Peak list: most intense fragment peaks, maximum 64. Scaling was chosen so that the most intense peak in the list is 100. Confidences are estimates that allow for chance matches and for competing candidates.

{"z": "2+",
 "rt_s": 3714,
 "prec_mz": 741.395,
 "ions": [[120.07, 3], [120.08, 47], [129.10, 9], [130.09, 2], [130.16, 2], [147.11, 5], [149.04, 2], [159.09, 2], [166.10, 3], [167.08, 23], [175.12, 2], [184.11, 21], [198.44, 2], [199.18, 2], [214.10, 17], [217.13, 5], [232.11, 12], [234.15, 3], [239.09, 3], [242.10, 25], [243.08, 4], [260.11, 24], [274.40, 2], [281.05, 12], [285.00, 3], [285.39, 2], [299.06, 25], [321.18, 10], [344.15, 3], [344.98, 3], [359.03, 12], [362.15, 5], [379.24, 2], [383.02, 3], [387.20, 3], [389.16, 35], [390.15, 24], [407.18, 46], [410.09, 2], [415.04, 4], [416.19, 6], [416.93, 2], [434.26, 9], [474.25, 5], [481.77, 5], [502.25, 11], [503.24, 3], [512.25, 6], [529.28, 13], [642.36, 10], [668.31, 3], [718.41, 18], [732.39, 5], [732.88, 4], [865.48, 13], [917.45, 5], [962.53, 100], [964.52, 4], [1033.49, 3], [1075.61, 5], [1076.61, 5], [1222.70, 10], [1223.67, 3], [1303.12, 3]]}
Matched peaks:
m/z 120.08: immonium F
m/z 129.10: y_1-H2O
m/z 130.09: y_1-NH3
m/z 147.11: y_1
m/z 232.11: a_2
m/z 234.15: y_2
m/z 242.10: b_2-H2O
m/z 243.08: b_2-NH3
m/z 260.11: b_2
m/z 321.18: y_3
m/z 389.16: b_3-H2O
m/z 390.15: b_3-NH3
m/z 407.18: b_3
m/z 416.19: int PFGN
m/z 434.26: y_4
m/z 481.77: y_9++
m/z 502.25: b_4-H2O
m/z 503.24: b_4-NH3
m/z 529.28: int PFGNI
m/z 642.36: int PFGNII
m/z 718.41: y_7
m/z 732.39: p-H2O++
m/z 732.88: p-NH3++
m/z 865.48: y_8
m/z 917.45: b_8-H2O
m/z 962.53: y_9
m/z 1075.61: y_10
m/z 1076.61: y_10 iso1
m/z 1222.70: y_11
Interpretation: QMFLPFGNIISSK (very high)
Modified residues: none | Molecular formula: C69H108N16O18S | Matched intensity: 71% | Bonds covered: 9 of 12 | From protein: CUGBP Elav-like family member 5 (CELF5, Q8N6W0) | Order taken from the database: Q1-M2, G7-I9

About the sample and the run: Origin (species): Homo sapiens. Frag. method: HCD.